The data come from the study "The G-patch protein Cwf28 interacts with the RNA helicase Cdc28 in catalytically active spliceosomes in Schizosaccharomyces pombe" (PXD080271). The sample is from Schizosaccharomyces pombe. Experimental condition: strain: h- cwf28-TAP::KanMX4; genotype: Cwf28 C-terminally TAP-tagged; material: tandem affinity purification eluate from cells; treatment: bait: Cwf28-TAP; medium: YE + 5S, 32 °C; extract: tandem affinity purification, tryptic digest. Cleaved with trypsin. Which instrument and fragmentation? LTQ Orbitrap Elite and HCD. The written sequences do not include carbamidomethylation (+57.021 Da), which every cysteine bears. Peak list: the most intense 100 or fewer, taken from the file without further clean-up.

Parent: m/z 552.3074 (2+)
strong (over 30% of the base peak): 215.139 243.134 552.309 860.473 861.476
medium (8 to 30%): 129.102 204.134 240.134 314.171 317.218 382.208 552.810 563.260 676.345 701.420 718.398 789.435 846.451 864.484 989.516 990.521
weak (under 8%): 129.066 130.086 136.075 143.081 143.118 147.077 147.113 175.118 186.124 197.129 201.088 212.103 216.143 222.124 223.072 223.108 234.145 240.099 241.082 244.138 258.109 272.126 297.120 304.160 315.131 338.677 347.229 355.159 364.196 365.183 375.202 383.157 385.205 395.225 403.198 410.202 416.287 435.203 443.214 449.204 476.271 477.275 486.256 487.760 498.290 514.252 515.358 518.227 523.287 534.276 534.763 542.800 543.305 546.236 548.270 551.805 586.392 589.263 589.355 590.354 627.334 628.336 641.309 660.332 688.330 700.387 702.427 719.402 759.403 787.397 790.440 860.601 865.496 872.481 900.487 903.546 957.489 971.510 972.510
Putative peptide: (pyro)-QKYDAVVLGK
Match confidence: 0.99
Elemental formula: C51H82N12O15; Cleavages seen: 8 of 9; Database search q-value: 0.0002; Taxon: Schizosaccharomyces pombe; Observed mass: 1102.600 Da
Fragment matches:
y1-18 129.10
y1-17 130.09
immonium Y 136.08
y1 147.11
y2-18 186.12
y2 204.13
b2-18 222.12
b2-17 223.11
b2 240.13
y3 317.22
a3 375.20
b3 403.20
y4 416.29
internal-YDAV 449.20
y5 515.36
b4 518.23
prec-18^2 543.31
prec^2 552.31
prec^2+i 552.81
y6 586.39
b5 589.26
a6 660.33
b6 688.33
y7 701.42
y7+i 702.43
a7 759.40
b7 787.40
y8 864.48
b8 900.49
Another precursor seems to contribute: EQGILQMER/2 at m/z 552.28, with y1 175.12, b2 258.11, y2 304.16, b3 315.13, y3 435.20, y4 563.26, y5 676.35, y7 846.45